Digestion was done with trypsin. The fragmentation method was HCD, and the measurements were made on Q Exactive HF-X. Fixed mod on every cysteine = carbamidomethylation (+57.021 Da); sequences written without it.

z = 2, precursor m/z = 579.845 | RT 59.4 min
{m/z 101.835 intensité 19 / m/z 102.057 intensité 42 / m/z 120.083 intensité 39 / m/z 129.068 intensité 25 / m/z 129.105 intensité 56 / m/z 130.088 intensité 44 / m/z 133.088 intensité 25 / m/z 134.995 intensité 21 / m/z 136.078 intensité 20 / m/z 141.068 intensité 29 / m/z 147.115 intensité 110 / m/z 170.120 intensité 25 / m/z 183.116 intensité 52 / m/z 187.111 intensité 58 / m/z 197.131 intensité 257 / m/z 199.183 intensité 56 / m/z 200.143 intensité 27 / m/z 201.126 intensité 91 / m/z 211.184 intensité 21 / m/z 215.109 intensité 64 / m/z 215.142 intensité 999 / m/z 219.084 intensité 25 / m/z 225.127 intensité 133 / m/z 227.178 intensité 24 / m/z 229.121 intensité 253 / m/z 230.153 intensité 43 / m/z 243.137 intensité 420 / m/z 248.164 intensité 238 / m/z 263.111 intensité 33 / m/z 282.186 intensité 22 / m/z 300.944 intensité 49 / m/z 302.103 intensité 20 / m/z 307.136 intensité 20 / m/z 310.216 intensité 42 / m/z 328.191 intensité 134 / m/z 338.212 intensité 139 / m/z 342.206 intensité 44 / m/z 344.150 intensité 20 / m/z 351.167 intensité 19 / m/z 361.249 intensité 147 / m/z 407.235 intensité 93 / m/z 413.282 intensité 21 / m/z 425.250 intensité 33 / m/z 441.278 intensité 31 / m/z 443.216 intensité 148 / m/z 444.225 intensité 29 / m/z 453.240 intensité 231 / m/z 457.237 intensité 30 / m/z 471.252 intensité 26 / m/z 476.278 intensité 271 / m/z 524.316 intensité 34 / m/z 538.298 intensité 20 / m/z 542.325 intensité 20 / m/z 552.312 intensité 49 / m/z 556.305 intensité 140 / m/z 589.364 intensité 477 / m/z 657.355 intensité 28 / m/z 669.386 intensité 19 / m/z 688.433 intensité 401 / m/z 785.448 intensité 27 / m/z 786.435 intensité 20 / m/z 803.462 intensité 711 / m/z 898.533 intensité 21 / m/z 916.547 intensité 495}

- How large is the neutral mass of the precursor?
  1157.675 Da, calculated as (m/z − 1.00728) × 2.

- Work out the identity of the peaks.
  y1 +K	147.115
y2 +T	248.164
y3 +I	361.249
y4 +D	476.278
y5 +L	589.364
y6 +V	688.433
y7 +D	803.462
y8 +L	916.547
b2 +EL	243.137
b4 +LD	471.252
y1-H2O	129.105
y1-NH3	130.088
y2-H2O	230.153
y7-H2O	785.448
y7-NH3	786.435
y8-H2O	898.533
b2-H2O	225.127
b3-H2O	338.212
b4-H2O	453.240
b5-H2O	552.312
a1	102.057
a2	215.142
int LL-CO	199.183
int LD-CO	201.126
int LL	227.178
int LD	229.121
int LDV	328.191
int LLD	342.206
int LLDV	441.278

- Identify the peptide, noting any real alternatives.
  * ELLDVLDITK (confidence 0.99)

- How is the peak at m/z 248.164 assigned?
  Peak m/z 248.164 -> y2: the last 2 residues (TK), charge 1+.

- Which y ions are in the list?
  y1, y2, y3, y4, y5, y6, y7 and y8.